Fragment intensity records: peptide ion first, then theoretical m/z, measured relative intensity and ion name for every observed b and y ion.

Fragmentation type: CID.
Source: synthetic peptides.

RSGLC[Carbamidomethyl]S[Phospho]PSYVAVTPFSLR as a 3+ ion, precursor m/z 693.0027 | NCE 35
244.140(2) (b2)
261.655(2) (y4^2+)
288.203(2) (y2)
301.162(1) (b3)
310.182(9) (y5^2+)
360.706(4) (y6^2+)
371.141(3) (b6^2+)
375.235(3) (y3)
410.240(3) (y7^2+)
414.246(3) (b4)
419.668(2) (b7^2+)
445.758(3) (y8^2+)
463.184(1) (b8^2+)
495.293(13) (y9^2+)
522.303(7) (y4)
544.715(45) (b9^2+)
574.277(4) (b5)
576.824(5) (y10^2+)
594.249(37) (b10^2+)
619.356(100) (y5)
620.340(33) (y11^2+)
629.768(96) (b11^2+)
668.867(5) (y12^2+)
679.302(59) (b12^2+)
720.404(79) (y6)
729.826(48) (b13^2+)
741.275(1) (b6)
752.366(1) (y13^2+)
778.352(1) (b14^2+)
819.472(47) (y7)
832.381(2) (y14^2+)
838.328(3) (b7)
851.887(1) (b15^2+)
888.923(2) (y15^2+)
890.509(48) (y8)
895.403(2) (b16^2+)
917.434(1) (y16^2+)
925.360(5) (b8)
951.945(2) (b17^2+)
960.950(1) (y17^2+)
989.578(7) (y9)
1088.423(13) (b9)
1187.491(6) (b10)
1239.673(1) (y11)
1258.529(2) (b11)
1357.597(1) (b12)

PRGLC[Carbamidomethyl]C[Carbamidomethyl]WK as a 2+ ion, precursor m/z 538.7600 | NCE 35
212.637(2) (b4^2+)
254.161(19) (b2)
292.652(3) (b5^2+)
311.183(3) (b3)
327.130(3) (y4^2+)
333.192(24) (y2)
372.668(10) (b6^2+)
412.183(1) (y6^2+)
424.267(18) (b4)
465.707(15) (b7^2+)
490.234(16) (y7^2+)
493.223(100) (y3)
584.297(26) (b5)
653.253(86) (y4)
744.328(44) (b6)
766.337(4) (y5)
823.359(48) (y6)
930.407(81) (b7)
979.460(1) (y7)

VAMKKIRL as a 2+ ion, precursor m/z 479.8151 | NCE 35
171.113(7) (b2)
288.203(10) (y2)
302.153(6) (b3)
329.242(12) (y5^2+)
394.762(100) (y6^2+)
401.287(36) (y3)
414.268(48) (b7^2+)
430.248(82) (b4)
529.382(73) (y4)
558.343(9) (b5)
657.477(39) (y5)
671.427(6) (b6)
788.518(21) (y6)
827.528(4) (b7)
859.555(3) (y7)

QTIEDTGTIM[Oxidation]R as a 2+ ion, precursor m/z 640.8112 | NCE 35
230.114(11) (b2)
322.154(34) (y2)
343.198(6) (b3)
435.238(37) (y3)
469.716(11) (y8^2+)
472.240(11) (b4)
526.258(20) (y9^2+)
536.286(31) (y4)
576.782(9) (y10^2+)
587.267(23) (b5)
593.308(100) (y5)
688.315(6) (b6)
694.355(77) (y6)
745.336(6) (b7)
809.382(91) (y7)
846.384(3) (b8)
938.425(71) (y8)
1051.509(37) (y9)
1106.503(6) (b10)